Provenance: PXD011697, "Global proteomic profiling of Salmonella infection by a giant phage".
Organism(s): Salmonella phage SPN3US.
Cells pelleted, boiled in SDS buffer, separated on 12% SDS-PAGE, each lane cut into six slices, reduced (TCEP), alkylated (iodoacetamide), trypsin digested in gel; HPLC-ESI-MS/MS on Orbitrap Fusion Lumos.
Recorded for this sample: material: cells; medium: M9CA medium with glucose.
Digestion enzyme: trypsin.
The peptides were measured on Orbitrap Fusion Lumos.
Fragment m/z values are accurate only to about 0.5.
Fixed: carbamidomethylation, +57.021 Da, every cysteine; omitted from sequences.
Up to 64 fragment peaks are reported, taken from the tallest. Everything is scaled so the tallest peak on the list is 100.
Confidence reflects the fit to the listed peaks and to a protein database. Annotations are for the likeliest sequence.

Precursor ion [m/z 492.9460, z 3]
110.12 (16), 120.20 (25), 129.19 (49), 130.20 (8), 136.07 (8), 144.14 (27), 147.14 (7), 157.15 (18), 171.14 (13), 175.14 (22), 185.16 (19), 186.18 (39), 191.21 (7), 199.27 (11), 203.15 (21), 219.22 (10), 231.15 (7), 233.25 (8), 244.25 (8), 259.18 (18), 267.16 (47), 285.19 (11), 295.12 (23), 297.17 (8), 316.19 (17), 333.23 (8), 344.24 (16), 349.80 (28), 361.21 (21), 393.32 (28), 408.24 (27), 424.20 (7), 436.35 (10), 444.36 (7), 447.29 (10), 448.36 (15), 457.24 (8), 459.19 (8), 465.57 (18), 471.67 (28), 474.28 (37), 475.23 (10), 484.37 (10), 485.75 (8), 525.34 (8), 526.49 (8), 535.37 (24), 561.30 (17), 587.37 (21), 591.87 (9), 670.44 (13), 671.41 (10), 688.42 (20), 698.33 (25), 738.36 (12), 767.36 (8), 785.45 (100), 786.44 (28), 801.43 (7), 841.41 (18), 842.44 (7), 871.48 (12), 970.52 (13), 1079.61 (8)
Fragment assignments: y1 at 175.14, y3 at 361.21, y4 at 474.28, y5 at 587.37, y6 at 688.42, y7 at 785.45, y7 2+ at 393.32, y9 at 970.52, y9 2+ at 485.75, y10 2+ at 535.37, y11 2+ at 591.87, b2 at 295.12, b3 at 408.24, y1-H2O at 157.15, y6-H2O at 670.44, y7-H2O at 767.36, a2 at 267.16, y4-NH3 or y8 2+ at 457.24, Imm-F at 120.20, y4 iso1 at 475.23, y7 iso1 at 786.44
Call: M(+15.99)FIVGKPTILGER, probability 99%
Modified residues: oxidation on M1 | Theoretical neutral mass: 1475.8170 Da | Explained intensity: 46% | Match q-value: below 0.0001 | Neutral mass: 1475.816 Da | Stretches of unproven order: M1-F2, G5-K6, G11-E12